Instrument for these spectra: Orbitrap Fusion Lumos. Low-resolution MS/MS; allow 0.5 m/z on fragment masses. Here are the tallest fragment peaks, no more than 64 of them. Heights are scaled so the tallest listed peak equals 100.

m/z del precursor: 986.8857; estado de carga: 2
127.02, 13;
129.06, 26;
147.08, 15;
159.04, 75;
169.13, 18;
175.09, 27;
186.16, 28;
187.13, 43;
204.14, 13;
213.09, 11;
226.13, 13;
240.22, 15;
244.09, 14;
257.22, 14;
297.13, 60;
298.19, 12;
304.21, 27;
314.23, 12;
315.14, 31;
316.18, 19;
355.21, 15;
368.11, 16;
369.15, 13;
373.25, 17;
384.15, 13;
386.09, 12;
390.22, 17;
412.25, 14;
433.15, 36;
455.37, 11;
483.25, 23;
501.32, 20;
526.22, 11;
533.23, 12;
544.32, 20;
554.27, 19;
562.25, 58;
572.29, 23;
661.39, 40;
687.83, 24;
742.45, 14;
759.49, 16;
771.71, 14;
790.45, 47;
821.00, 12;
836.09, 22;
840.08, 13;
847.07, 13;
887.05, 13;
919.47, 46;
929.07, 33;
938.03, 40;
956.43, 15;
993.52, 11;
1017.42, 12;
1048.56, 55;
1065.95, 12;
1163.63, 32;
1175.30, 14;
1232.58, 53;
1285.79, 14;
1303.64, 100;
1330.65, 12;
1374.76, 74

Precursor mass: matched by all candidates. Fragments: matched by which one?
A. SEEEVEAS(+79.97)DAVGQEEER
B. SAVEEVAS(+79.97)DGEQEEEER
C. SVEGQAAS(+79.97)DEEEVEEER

The answer is SVEGQAAS(+79.97)DEEEVEEER, option C. b and y ions matched: 4 for A, 5 for B and 15 for C.

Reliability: 0.99
Explained peaks:
159.04 a2
169.13 b2-18
175.09 y1
187.13 b2
304.21 y2
316.18 b3
355.21 b4-18
373.25 b4
433.15 y3
483.25 b5-18
501.32 b5
544.32 a6 or y4-18
554.27 b6-18
562.25 y4
572.29 b6
661.39 y5
687.83 y12-98(2+)
790.45 y6
919.47 y7
938.03 precursor-98(2+)
956.43 b10-98
1048.56 y8
1163.63 y9
1232.58 y10-98
1303.64 y11-98
1330.65 y10
1374.76 y12-98